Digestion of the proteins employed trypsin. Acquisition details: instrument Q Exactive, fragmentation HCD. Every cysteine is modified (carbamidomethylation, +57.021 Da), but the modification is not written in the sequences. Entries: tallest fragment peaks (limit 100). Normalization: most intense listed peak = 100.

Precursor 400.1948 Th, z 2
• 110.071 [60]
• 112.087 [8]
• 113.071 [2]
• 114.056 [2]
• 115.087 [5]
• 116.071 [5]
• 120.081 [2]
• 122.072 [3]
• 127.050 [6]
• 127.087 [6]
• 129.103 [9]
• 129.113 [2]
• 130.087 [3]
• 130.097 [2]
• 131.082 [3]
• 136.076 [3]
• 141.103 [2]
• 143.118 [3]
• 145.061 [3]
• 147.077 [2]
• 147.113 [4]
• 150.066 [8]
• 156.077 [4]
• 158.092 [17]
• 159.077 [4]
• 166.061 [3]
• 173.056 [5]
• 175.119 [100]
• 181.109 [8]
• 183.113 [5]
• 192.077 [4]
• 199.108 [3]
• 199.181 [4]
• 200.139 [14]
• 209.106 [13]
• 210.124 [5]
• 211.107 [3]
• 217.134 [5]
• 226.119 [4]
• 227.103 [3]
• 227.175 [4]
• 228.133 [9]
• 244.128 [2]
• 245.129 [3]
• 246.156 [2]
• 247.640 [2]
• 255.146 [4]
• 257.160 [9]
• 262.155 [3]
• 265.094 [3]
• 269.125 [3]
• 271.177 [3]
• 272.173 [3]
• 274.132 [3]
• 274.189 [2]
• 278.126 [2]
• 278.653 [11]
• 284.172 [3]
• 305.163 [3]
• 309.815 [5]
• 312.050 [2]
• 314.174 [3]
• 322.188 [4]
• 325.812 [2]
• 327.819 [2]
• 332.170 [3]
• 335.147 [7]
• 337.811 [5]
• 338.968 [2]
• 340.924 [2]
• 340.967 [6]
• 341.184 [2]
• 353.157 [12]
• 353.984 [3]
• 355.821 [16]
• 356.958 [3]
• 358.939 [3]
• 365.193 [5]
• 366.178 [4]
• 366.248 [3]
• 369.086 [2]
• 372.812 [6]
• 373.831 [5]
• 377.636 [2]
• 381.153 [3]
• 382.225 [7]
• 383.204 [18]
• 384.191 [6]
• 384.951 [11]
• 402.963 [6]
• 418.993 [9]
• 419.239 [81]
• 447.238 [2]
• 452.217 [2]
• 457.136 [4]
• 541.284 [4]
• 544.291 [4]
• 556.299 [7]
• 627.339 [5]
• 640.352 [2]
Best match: GDAHPFR, 0.95
Mods: none | Explained intensity: 48% | Backbone bonds with an ion: 5 of 6 | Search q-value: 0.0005
Peaks accounted for: 110.071: H immonium, 112.087: R-NH3 immonium, 120.081: F immonium, 129.113: R immonium, 145.061: a2, 158.092: y1-NH3, 173.056: b2, 175.119: y1, 217.134: PF-CO internal, 245.129: PF internal, 278.653: y4++, 305.163: y2-NH3, 314.174: y5++, 322.188: y2, 353.157: a4, 381.153: b4, 419.239: y3, 556.299: y4, 627.339: y5